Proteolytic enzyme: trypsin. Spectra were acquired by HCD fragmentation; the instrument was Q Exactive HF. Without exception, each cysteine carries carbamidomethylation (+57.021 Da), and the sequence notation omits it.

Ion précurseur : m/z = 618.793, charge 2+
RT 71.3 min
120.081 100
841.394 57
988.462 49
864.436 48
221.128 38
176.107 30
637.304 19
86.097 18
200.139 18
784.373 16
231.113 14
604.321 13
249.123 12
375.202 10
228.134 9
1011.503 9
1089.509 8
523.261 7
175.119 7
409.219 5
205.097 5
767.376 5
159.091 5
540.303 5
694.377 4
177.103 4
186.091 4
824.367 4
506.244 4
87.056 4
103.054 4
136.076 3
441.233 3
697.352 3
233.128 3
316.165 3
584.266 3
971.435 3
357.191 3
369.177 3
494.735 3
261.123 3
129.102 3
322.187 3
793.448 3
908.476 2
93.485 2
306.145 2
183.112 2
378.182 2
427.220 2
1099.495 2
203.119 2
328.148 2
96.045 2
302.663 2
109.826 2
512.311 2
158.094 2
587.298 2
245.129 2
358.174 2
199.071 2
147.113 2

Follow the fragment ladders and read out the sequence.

The 2+ precursor ion, m/z 618.793, has neutral mass 1235.571 Da.

The y series is read from the C-terminus and starts from water plus a proton (19.018):
y1 175.119: +156.101 = R
y2 322.187: +147.068 = F
y3 409.219: +87.032 = S
y4 523.261: +114.042 = N
y5 637.304: +114.043 = N
y6 784.373: +147.069 = F
y7 841.394: +57.021 = G
y8 988.462: +147.068 = F
y9 1089.509: +101.047 = T
What is left from the last y ion to MH+: 147.07 = F

matched_peptide = FTFGFNNSFR; calculated_mass = 1235.572 Da.

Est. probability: 0.99
Peak annotations: 87.056 imm N, 120.081 imm F, 158.094 y1-NH3+, 175.119 y1+, 177.103 int. FG-CO, 205.097 int. FG, 221.128 a2+, 231.113 b2-H2O+, 249.123 b2+, 306.145 int. TFG, 322.187 y2+, 378.182 b3-H2O+, 409.219 y3+, 494.735 y8++, 523.261 y4+, 637.304 y5+, 784.373 y6+, 824.367 y7-NH3+, 841.394 y7+, 971.435 y8-NH3+, 988.462 y8+, 1089.509 y9+